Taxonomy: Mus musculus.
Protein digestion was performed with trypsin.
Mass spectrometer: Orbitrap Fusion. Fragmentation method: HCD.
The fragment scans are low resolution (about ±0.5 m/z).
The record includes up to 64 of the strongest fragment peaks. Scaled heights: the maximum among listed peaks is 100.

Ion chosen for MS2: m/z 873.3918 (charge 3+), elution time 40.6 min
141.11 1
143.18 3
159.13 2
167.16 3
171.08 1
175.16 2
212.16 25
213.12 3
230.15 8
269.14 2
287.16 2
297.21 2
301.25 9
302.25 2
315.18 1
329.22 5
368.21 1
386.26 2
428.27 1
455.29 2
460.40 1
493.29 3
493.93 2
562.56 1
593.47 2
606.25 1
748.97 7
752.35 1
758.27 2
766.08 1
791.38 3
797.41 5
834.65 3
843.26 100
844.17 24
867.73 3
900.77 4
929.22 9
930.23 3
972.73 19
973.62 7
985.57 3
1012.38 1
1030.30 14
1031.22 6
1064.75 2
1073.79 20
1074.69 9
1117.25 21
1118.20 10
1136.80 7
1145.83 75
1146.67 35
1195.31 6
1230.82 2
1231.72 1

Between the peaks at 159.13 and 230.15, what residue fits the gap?
The interval measures 71.02 and matches alanine (A), residue mass 71.04.

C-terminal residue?
Residue: arginine (R).

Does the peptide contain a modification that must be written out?
No, none.

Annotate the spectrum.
[(175.16, "y1"), (985.57, "y8"), (493.29, "y8(2+)"), (843.26, "y15(2+)"), (900.77, "y16(2+)"), (929.22, "y17(2+)"), (972.73, "y18(2+)"), (1030.30, "y19(2+)"), (1073.79, "y20(2+)"), (1117.25, "y21(2+)"), (1145.83, "y22(2+)"), (1195.31, "y23(2+)"), (1230.82, "y24(2+)"), (159.13, "b2"), (230.15, "b3"), (329.22, "b4"), (212.16, "b3-H2O"), (301.25, "a4"), (867.73, "parent-H2O(3+)")]

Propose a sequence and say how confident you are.
ASAVGSSDSGDPGCLEAEPGELERER
Conf.: 99%

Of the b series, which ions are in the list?
b2, b3 and b4.

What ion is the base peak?
m/z 843.26 is labelled y15(2+), which refers to the last 15 residues (PGCLEAEPGELERER), charge 2+.

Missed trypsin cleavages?
1, located after R24.

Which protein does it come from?
Myosin phosphatase Rho-interacting protein (Mprip, P97434), residues 558 to 583 (other genes whose proteins hold it: 1).